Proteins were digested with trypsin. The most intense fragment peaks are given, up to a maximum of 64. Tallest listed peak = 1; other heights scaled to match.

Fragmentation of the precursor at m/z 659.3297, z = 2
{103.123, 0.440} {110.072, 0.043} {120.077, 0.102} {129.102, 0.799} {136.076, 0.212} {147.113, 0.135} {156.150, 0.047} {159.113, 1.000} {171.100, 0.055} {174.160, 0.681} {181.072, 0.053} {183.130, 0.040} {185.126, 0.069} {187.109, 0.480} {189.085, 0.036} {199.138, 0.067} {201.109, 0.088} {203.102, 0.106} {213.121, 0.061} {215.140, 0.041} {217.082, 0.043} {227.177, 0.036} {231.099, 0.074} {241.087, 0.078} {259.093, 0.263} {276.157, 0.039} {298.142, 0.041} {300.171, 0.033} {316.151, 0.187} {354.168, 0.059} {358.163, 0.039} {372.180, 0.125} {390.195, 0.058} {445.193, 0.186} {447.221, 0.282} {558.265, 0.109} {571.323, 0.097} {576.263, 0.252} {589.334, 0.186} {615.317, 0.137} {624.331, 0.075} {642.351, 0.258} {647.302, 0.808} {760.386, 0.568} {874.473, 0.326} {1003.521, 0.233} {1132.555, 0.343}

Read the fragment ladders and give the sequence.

Precursor m/z 659.3297, charge 2+, neutral mass 1316.645 Da.

The y-ion series, read from the C-terminus, with a start of 19.018 (water plus a proton):
y1 147.113: +128.095 = K
y2 276.157: +129.044 = E
y3 390.195: +114.038 = N
y4 447.221: +57.026 = G
y5 576.263: +129.042 = E
y6 647.302: +71.039 = A
y7 760.386: +113.084 = L/I
End of the y ladder to MH+: 557.27 = a gap (residues unknown)

b series read N-terminus first; origin at a proton (1.007):
b2 187.109: +186.102 = a gap that may be S + V (this step gives no order)
b3 316.151: +129.042 = E
b4 445.193: +129.042 = E

Across the two ladders, b 445.193 to the complement of y 760.386: 113.08 = L/I

Combined: <186.102>EELLAEGNEK. These steps give only the mass of each gap. L = Leu or Ile.

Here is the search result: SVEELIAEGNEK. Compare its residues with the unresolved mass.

SV accounts for the 186.102 gap (calc. 186.100).
Total: 1316.646 Da calculated, 1316.645 Da from the precursor.

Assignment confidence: almost certain, 99%
Assigned peaks: 159.11 a2; 647.30 y6; 129.10 y1-H2O; 760.39 y7; 187.11 b2; 447.22 y4; 259.09 internal-EE; 576.26 y5; 316.15 b3; 445.19 b4; 147.11 y1; 372.18 y7-NH3^2+; 231.10 internal-EE-CO; 390.20 y3; 298.14 b3-H2O; 358.16 internal-VEE; 276.16 y2; 227.18 internal-LI